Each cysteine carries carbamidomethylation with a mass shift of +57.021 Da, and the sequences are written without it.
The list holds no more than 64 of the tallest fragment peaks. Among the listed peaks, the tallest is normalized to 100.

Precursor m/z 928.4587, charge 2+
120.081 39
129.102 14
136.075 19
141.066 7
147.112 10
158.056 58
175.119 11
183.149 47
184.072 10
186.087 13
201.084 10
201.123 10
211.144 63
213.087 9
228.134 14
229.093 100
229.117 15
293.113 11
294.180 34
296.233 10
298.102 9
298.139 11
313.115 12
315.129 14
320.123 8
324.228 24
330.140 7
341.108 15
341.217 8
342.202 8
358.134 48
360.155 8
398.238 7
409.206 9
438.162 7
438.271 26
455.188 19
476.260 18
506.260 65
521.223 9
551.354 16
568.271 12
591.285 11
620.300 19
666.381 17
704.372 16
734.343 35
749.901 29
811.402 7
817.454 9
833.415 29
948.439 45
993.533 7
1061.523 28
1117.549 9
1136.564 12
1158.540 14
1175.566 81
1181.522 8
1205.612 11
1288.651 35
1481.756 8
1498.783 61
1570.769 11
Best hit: (+43.01)-NAEPLINLDVNNPDFK (prob. 99%)
PTMs: carbamylation on the N-terminus
Monoisotopic mass: 1854.9112 Da
Intensity explained: 79%
Organism: Homo sapiens
Peak annotations:
imm(F) 120.08
y1-H2O 129.10
y1 147.11
b1 158.06
int(PL-CO) 183.15
int(LD-CO) 201.12
int(PL) 211.14
int(PD) 213.09
int(IN) 228.13
b2 229.09
int(LD) 229.12
y2 294.18
int(AEP) 298.14
int(PLI) 324.23
a3 330.14
b3-NH3 341.11
int(LIN) 341.22
b3 358.13
int(PDF) 360.16
y3 409.21
b4-NH3 438.16
int(PLIN) 438.27
b4 455.19
y4 506.26
int(PLINL) 551.35
b5 568.27
y5 620.30
int(PLINLD) 666.38
y6 734.34
y13²⁺ 749.90
y7 833.42
y8 948.44
y9 1061.52
y10-NH3 1158.54
y10 1175.57
y11 1288.65
y13-NH3 1481.76
y13 1498.78

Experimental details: Sample: Homo sapiens. Conditions of this sample: run type: fraction series; strain: HEK293; material: cells; dose: 250 µg peptide; fraction: 01. enzyme=trypsin. Precursors were fragmented using HCD.